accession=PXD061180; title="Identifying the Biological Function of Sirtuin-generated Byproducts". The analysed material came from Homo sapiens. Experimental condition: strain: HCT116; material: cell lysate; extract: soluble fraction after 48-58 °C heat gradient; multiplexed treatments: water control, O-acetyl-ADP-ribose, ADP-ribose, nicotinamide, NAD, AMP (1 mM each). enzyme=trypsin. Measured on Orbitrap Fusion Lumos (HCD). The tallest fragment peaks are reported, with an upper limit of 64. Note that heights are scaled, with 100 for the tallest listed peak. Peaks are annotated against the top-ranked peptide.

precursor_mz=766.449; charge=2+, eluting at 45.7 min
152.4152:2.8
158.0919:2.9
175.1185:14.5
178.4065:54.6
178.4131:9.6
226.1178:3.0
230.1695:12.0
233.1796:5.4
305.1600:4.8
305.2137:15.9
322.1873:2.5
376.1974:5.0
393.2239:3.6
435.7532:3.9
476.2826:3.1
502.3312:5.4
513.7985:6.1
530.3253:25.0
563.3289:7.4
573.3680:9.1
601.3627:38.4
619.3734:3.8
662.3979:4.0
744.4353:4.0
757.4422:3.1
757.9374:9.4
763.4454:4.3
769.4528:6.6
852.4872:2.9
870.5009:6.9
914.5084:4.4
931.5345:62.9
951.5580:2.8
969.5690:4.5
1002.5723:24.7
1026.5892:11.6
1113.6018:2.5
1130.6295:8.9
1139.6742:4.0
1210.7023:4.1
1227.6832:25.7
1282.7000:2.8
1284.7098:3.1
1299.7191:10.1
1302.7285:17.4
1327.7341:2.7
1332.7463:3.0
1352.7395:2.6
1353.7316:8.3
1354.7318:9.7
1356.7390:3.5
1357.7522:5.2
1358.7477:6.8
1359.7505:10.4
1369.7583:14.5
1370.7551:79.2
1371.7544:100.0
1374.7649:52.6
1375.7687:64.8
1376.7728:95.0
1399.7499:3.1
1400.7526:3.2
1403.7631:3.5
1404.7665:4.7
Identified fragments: 158.0919 is y1-NH3, 175.1185 is y1, 305.1600 is y2-NH3, 305.2137 is intact tag, 322.1873 is y2, 376.1974 is y3-NH3, 393.2239 is y3, 502.3312 is a2, 530.3253 is b2, 563.3289 is y5, 573.3680 is a3, 601.3627 is b3, 662.3979 is y6, 757.4422 is prec-H2O++, 757.9374 is prec-NH3++, 763.4454 is y7, 769.4528 is b5, 852.4872 is b6-H2O, 870.5009 is b6, 914.5084 is y9-NH3, 931.5345 is y9, 951.5580 is b7-H2O, 969.5690 is b7, 1002.5723 is y10, 1026.5892 is b8, 1113.6018 is y11-NH3, 1130.6295 is y11, 1139.6742 is b9, 1210.7023 is b10
Peptide call: (+304.21)-PQAPATVGLAFR
Conf.: 99%
Modified residues: a TMTpro tag on the N-terminus | Formula: C64[13C]7H115N17[15N]2O18 | Explained intensity: 32% | Cleavages seen: 10 of 11 | Protein's organism: Homo sapiens | Measured neutral mass: 1530.883 Da